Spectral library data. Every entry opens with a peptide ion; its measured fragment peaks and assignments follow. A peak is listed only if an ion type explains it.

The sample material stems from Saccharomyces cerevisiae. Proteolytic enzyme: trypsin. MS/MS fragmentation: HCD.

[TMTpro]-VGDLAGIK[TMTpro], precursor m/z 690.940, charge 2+
305.214 399 tag ion
376.288 184 a1
404.283 418 b1
451.320 999 y1
461.304 77 b2
564.404 189 y2
576.331 648 b3
621.426 487 y3
681.934 74 p-18^2+
760.452 417 b5
805.546 456 y5
817.473 392 b6
902.564 115 y6-18
930.558 373 b7
977.594 435 y7
Estimated confidence: almost certain

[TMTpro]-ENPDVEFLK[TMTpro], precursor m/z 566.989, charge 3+
120.081 286 imm F
185.092 25 int(PD-28)
213.087 164 int(PD)
229.118 46 int(VE)
305.214 118 tag ion
434.257 86 b1
451.320 999 y1
520.305 27 a2
548.300 492 b2
564.404 408 y2
711.472 125 y3
760.379 525 b4
822.506 21 y4-18
840.515 46 y4
859.447 85 b5
988.490 175 b6
Estimated confidence: almost certain

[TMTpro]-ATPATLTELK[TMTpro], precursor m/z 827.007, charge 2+
270.144 89 int(TPA)
305.214 419 tag ion
348.257 231 a1
376.252 999 b1
449.304 137 a2
451.320 953 y1
477.299 979 b2
564.405 408 y2
617.396 83 a4
645.389 331 b4
693.446 310 y3
746.438 363 b5
794.495 540 y4
818.002 303 p-18^2+
841.510 111 b6-18
859.519 352 b6
907.578 180 y5
960.566 99 b7
1008.626 314 y6
1071.601 178 b8-18
1079.662 117 y7
1089.610 454 b8
1158.709 99 y8-18
1176.717 997 y8
1202.696 352 b9
1277.766 383 y9
Estimated confidence: almost certain

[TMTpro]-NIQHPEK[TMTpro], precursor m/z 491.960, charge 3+
110.071 978 imm H
199.107 93 int(PE-28)
227.102 56 int(PE)
235.119 50 int(HP)
305.214 338 tag ion
339.211 284 y3^2+
391.262 55 a1
398.735 86 y4-18^2+
407.740 32 y4^2+
419.257 640 b1
451.320 500 y1
504.346 147 a2
532.342 490 b2
562.353 49 y2-18
580.362 389 y2
632.405 119 a3
643.373 40 b3-17
660.400 991 b3
677.415 999 y3
769.463 120 a4
796.463 69 y4-18
797.459 159 b4
814.474 57 y4
Estimated confidence: almost certain